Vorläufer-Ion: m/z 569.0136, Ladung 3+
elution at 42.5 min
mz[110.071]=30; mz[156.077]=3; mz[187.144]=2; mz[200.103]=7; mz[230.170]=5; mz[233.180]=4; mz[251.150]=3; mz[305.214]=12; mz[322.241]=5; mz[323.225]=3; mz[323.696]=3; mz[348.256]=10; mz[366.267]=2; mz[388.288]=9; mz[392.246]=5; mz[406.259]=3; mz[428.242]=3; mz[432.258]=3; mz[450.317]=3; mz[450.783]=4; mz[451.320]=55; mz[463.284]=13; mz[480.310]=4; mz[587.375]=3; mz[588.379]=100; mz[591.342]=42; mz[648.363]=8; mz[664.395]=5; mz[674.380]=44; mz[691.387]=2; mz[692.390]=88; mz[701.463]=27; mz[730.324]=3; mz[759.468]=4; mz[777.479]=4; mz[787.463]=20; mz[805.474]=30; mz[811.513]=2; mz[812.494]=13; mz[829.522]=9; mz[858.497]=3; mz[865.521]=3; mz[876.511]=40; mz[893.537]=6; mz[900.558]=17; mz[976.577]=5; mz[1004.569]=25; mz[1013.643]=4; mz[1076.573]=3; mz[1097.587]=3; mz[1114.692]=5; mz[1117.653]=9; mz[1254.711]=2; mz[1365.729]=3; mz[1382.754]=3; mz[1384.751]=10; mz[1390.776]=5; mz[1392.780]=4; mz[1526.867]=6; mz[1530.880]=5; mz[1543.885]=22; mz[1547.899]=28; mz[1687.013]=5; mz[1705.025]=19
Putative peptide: (tmtpro)-SAQTIAQLHK(tmtpro) (0.99)
Formula: C63[13C]14H131N17[15N]4O21
Calculated mass: 1704.0179 Da
Cleavages seen: 9 of 9
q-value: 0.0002
Protein: Transmembrane and coiled-coil domain family 2 (Tmcc2, D3ZE26)
Location: 340-349
Organism: Rattus norvegicus
Measured neutral mass: 1704.019 Da
Residues the ladder does not order: none
Identified fragments:
* 110.071 = Imm-H
* 200.103 = int(AQ)
* 251.150 = int(LH)
* 305.214 = cleaved tag
* 392.246 = b1
* 450.783 = y5 2+
* 451.320 = y1
* 463.284 = b2
* 588.379 = y2
* 591.342 = b3
* 664.395 = a4
* 674.380 = b4-H2O
* 692.390 = b4
* 701.463 = y3
* 777.479 = a5
* 787.463 = b5-H2O
* 805.474 = b5
* 811.513 = y4-H2O
* 812.494 = y4-NH3
* 829.522 = y4
* 858.497 = b6-H2O
* 876.511 = b6
* 900.558 = y5
* 976.577 = a7
* 1004.569 = b7
* 1013.643 = y6
* 1114.692 = y7
* 1117.653 = b8
* 1254.711 = b9
* 1705.025 = prec

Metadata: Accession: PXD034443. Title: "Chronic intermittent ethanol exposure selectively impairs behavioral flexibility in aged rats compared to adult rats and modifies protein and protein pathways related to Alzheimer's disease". This sample is of Rattus norvegicus origin. Enzyme used for proteolysis: trypsin. Instrument used: Q Exactive HF.